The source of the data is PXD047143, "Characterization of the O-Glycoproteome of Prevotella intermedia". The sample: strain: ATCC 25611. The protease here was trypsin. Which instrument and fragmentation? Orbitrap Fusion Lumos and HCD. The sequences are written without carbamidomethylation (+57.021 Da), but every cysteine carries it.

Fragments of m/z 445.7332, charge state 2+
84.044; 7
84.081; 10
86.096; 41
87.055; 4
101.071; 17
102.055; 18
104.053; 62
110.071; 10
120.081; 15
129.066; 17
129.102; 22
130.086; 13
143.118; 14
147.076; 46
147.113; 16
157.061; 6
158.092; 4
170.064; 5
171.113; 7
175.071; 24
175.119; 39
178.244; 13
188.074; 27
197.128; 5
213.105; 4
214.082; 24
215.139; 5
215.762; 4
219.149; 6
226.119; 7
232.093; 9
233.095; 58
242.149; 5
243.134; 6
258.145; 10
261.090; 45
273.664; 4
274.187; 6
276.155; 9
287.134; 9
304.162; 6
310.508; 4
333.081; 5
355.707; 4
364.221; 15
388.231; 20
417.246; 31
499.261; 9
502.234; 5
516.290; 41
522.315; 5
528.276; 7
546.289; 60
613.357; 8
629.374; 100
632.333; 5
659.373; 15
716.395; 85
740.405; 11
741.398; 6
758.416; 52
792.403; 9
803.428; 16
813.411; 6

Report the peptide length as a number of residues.
Number of residues: 8.

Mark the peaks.
y6	716.395
y4	546.289
a2	147.076
Imm-L/I	86.096
y1	175.119
y3	417.246
b2	175.071
b3-H2O	214.082
Imm-E	102.055
y7	803.428
y5	659.373
SGL internal	258.145
b3	232.093
y2-NH3	287.134
Imm-E-H2O	84.044
y4-H2O	528.276
b2-H2O	157.061
y2	304.162
y1-NH3	158.092

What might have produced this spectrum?
SSGLEIER
How sure: 0.99
Other contenders: n/a
Probably mixed in: MELQNVR, 2+, precursor 445.23. Ions: b2 261.090, y2 274.187, y3 388.231, b4 502.234, y4 516.290, y5 629.374, y6 758.416